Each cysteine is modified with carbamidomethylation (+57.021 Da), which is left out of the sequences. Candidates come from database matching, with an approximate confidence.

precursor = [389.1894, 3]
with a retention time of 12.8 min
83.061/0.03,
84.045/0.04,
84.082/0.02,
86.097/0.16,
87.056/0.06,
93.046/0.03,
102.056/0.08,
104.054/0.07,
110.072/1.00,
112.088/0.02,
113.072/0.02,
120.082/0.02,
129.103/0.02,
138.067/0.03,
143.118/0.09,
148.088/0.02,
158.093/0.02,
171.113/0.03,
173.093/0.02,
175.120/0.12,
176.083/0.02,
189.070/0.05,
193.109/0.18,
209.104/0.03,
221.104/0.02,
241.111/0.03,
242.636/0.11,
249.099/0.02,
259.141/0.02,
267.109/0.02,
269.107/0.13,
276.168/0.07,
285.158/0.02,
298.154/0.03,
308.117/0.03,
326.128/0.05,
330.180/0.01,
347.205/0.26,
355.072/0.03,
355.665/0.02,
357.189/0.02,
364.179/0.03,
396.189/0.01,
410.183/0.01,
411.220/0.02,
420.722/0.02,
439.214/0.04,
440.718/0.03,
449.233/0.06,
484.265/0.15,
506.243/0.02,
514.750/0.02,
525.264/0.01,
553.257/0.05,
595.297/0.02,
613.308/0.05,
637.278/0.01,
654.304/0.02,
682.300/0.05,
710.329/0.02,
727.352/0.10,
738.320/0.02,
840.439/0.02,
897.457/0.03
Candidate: HMGLNEHATR (confidence 0.99)
Modifications: none
Mass error: +0.5 ppm
Explained intensity: 87%
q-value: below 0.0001
From protein: Isocitrate dehydrogenase [NAD] subunit 2, mitochondrial (FUG_LOCUS187906, A0A2H3FRB4)
Species: Gibberella zeae
Precursor neutral mass: 1164.546 Da
Order not shown by the fragments: none
Assigned peaks:
| m/z | ion |
|---|---|
| 175.120 | y1 |
| 276.168 | y2 |
| 347.205 | y3 |
| 484.265 | y4 |
| 242.636 | y4++ |
| 613.308 | y5 |
| 727.352 | y6 |
| 364.179 | y6++ |
| 840.439 | y7 |
| 420.722 | y7++ |
| 897.457 | y8 |
| 449.233 | y8++ |
| 514.750 | y9++ |
| 269.107 | b2 |
| 326.128 | b3 |
| 439.214 | b4 |
| 553.257 | b5 |
| 682.300 | b6 |
| 410.183 | b7++ |
| 158.093 | y1-NH3 |
| 259.141 | y2-NH3 |
| 330.180 | y3-NH3 |
| 595.297 | y5-H2O |
| 298.154 | y5-H2O++ |
| 710.329 | y6-NH3 |
| 355.665 | y6-NH3++ |
| 440.718 | y8-NH3++ |
| 506.243 | y9-NH3++ |
| 308.117 | b3-H2O |
| 241.111 | a2 |
| 411.220 | a4 |
| 525.264 | a5 |
| 654.304 | a6 |
| 143.118 | GL-CO internal |
| 171.113 | GL internal |
| 173.093 | AT internal |
| 189.070 | MG internal |
| 209.104 | HA internal |
| 249.099 | EH-H2O internal |
| 267.109 | EH internal |
| 285.158 | GLN internal |
| 84.045 | immonium E-H2O |
| 86.097 | immonium L/I |
| 87.056 | immonium N |
| 102.056 | immonium E |
| 104.054 | immonium M |
| 110.072 | immonium H |
| 112.088 | immonium R-NH3 |

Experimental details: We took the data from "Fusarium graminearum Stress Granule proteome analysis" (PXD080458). The sample is from Fusarium graminearum. Experimental condition: extract: stress granule-enriched fraction. Digestion enzyme: trypsin. Spectrometer: Q Exactive.